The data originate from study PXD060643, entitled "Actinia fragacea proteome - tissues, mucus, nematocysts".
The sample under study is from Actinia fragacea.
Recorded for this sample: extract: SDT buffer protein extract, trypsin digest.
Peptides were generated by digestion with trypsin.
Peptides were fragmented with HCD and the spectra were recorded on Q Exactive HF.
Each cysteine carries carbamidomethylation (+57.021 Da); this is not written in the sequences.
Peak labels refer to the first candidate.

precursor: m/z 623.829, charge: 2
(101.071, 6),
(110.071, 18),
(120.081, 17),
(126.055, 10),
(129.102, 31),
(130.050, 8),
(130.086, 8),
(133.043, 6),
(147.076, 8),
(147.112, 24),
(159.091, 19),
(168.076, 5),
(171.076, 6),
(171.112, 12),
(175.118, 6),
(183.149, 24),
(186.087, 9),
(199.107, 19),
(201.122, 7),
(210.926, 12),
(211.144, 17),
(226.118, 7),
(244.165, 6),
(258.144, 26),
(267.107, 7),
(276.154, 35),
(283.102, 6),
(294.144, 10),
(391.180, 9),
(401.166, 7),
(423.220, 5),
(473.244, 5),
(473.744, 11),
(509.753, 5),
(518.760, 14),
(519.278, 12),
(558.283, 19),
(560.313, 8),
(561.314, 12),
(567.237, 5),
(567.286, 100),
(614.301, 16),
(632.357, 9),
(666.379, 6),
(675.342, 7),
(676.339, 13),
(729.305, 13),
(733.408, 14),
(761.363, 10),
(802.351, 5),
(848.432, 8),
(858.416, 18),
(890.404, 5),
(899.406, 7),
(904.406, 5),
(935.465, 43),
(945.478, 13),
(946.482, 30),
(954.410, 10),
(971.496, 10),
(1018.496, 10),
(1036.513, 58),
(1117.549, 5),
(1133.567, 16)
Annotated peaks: y_1 +K 147.112 | y_2 +E 276.154 | y_3 +D 391.180 | y_4 +K 519.278 | y_5 +I 632.357 | y_6 +T 733.408 | y_7 +D 848.432 | y_8 +S 935.465 | y_9 +T 1036.513 | y_9++ 518.760 | y_10 +P 1133.567 | y_10++ 567.286 | b_2 +LP 211.144 | b_9 971.496 | y_1-H2O 129.102 | y_1-NH3 130.086 | y_2-H2O 258.144 | y_9-H2O 1018.496 | y_9-H2O++ 509.753 | y_10-H2O++ 558.283 | a_2 183.149 | int. PT-CO 171.112 | int. PT 199.107 | int. PTSD 401.166
Sequence: LPTSDTIKDEK [confident]
Chemical formula: C53H91N13O21; Share of listed intensity explained: 58%; Bonds covered: 10 of 10; Observed mass: 1245.643 Da; Residues the ladder does not order: none